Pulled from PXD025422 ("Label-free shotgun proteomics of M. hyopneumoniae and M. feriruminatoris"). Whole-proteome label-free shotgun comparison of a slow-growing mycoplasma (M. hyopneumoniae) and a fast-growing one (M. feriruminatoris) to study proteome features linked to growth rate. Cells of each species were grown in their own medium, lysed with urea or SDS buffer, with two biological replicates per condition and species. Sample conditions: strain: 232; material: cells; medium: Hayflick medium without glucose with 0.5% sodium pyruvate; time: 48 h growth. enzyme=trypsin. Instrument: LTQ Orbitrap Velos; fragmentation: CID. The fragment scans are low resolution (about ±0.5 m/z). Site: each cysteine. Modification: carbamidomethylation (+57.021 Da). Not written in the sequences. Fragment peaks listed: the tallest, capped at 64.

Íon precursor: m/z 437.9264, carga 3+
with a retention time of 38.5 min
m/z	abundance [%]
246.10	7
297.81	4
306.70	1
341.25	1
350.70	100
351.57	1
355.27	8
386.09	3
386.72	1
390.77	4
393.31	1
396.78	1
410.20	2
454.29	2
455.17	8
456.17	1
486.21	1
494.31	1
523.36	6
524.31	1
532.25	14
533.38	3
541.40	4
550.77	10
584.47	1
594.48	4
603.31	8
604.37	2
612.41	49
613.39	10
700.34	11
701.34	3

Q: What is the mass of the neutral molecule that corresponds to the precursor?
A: With 1.00728 as the proton mass, (m/z − 1.00728) × 3 = 1310.757 Da.

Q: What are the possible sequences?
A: KVIISAPAGNDVK, almost certain

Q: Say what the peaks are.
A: y7^2 (350.70) | b6 (612.41) | y5 (532.25) | y7 (700.34) | b6 iso1 (613.39) | y6 (603.31) | b7^2 (355.27) | y2 (246.10) | b5-H2O (523.36) | b8^2 (390.77) | b6-H2O^2 (297.81) | b5 (541.40) | b6-H2O (594.48) | y5 iso1 (533.38) | y8^2 (386.09) | y7 iso1 (701.34) | b4 (454.29) | b9-H2O^2 (410.20) | y6 iso1 (604.37) | b5-H2O iso1 (524.31)

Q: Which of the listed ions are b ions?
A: b4, b5, b6, b7 and b8.

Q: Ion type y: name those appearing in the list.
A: y2, y5, y6, y7 and y8.

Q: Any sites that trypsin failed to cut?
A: Yes; the enzyme missed 1, after K1.

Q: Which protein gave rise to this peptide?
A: Glyceraldehyde-3-phosphate dehydrogenase (gap, Q602B4, Mesomycoplasma hyopneumoniae), residues 121 to 133.